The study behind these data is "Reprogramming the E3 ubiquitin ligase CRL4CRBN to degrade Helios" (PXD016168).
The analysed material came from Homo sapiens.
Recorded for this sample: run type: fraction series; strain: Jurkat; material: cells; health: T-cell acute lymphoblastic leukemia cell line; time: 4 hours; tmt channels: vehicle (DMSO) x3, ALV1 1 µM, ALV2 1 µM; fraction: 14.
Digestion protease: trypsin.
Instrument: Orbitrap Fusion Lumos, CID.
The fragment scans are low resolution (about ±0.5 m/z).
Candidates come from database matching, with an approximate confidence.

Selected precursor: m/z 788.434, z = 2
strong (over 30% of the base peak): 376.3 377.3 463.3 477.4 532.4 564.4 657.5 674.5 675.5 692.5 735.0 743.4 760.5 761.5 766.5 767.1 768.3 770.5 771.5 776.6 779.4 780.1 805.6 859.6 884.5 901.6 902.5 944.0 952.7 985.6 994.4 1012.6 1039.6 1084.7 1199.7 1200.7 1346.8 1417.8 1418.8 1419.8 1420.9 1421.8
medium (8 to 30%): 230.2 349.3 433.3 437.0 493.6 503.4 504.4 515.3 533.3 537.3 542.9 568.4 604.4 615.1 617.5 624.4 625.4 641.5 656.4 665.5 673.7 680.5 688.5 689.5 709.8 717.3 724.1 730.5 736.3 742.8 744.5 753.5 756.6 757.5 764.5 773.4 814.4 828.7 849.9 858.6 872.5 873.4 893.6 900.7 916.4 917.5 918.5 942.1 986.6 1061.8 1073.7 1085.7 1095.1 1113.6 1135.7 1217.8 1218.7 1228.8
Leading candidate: (tmt)-FC(cam)SFLQTSK(tmt), confident
PTMs: a TMT 6/10/11-plex tag on the N-terminus, carbamidomethylation on C2 and a TMT 6/10/11-plex tag on K9
Chemical formula: C66[13C]8H116N14[15N]2O19S
Calculated mass: 1574.8532 Da
Share of listed intensity explained: 24%
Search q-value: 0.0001
Protein's organism: Homo sapiens
Neutral mass: 1574.853 Da
Residues whose order the peaks leave open: none
Ions assigned:
- a1, 349.3
- y1, 376.3
- y2, 463.3
- b2, 537.3
- y3, 564.4
- b3, 624.4
- b3 M+1, 625.4
- y4, 692.5
- b4-H2O, 753.5
- b4, 771.5
- prec-H2O^2+, 779.4
- y5, 805.6
- b5, 884.5
- y6, 952.7
- b6, 1012.6
- y7, 1039.6
- b7, 1113.6
- y8, 1199.7